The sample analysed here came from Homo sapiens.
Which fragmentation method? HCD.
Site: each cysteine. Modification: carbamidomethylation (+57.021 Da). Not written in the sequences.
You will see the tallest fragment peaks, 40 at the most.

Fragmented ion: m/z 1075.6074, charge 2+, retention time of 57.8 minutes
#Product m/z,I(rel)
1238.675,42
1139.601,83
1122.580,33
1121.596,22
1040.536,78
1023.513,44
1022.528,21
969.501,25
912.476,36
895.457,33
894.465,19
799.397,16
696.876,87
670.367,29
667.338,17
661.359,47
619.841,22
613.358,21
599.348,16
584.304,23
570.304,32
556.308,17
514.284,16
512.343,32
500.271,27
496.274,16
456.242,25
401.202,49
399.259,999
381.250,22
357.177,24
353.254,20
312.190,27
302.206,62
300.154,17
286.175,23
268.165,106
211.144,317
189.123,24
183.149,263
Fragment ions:
183.149  int IP-28
189.123  y2
211.144  int IP
268.165  int PLG
286.175  int TAI
300.154  int EAV
302.206  y3
357.177  b4
381.250  y4-18
399.259  y4
401.202  int TAID
456.242  b5
512.343  y5
556.308  a6
584.304  b6
799.397  b8
894.465  b9-18
895.457  b9-17
912.476  b9
969.501  b10
1022.528  b11-18
1023.513  b11-17
1040.536  b11
1121.596  b12-18
1122.580  b12-17
1139.601  b12
1238.675  b13
Ranked matches:
1) VGEAVQNTLGAVVTAIDIPLGL: confident
Modifications: none
Calculated monoisotopic mass: 2149.1994 Da
Explained intensity: 87%
Protein: Zinc finger FYVE domain-containing protein 1 (ZFYVE1, Q9HBF4)
Protein positions: 681-702
Species: Homo sapiens
Precursor neutral mass: 2149.200 Da
Order not shown by the fragments: V1-A4, N7-T8, T14-D17, G21-L22